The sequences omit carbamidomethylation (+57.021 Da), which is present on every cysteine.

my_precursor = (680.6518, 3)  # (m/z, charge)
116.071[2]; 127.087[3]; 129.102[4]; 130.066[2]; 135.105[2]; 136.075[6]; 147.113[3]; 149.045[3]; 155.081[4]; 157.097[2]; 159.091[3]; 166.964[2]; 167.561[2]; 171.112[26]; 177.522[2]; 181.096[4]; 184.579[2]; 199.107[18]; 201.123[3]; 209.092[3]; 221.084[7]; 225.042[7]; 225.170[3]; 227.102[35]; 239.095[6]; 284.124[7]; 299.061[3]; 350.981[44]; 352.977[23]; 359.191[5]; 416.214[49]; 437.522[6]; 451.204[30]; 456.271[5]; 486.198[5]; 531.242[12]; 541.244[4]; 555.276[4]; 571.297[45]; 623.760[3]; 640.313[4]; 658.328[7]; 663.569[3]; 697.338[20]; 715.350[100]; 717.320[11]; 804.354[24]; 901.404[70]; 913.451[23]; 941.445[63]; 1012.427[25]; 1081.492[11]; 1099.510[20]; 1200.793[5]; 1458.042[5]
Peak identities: [(127.087, "b2-NH3^2+"), (129.102, "y1-H2O"), (147.113, "y1"), (155.081, "GP internal"), (159.091, "imm. W"), (171.112, "PT-CO internal"), (181.096, "PT-H2O internal"), (199.107, "PT internal"), (209.092, "PE-H2O internal"), (227.102, "PE internal"), (284.124, "GPE internal"), (359.191, "y3"), (416.214, "y4"), (451.204, "y8^2+"), (456.271, "b3"), (486.198, "PSWD internal"), (531.242, "y5"), (541.244, "y10-H2O^2+"), (571.297, "b4"), (640.313, "b5-H2O"), (658.328, "b5"), (697.338, "b6-H2O"), (715.350, "b6"), (717.320, "y6"), (804.354, "y7"), (901.404, "y8"), (913.451, "a8"), (941.445, "b8"), (1081.492, "y10-H2O"), (1099.510, "y10")]
Matches:
1. RLWDSGPEPTPSWDGPDK: very strong, 99%
Modifications: none
Calculated mass: 2038.9385 Da
Precursor mass error: -2.4 ppm
Share of listed intensity explained: 78%
Source protein: E3 ubiquitin-protein ligase RNF31 (RNF31, Q96EP0)
Location: 623-640
Species: Homo sapiens
Precursor neutral mass: 2038.934 Da
Order taken from the database: R1-W3, P7-E8, P9-T10, P16-D17

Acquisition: Organism: Homo sapiens. Spectra were acquired by HCD fragmentation.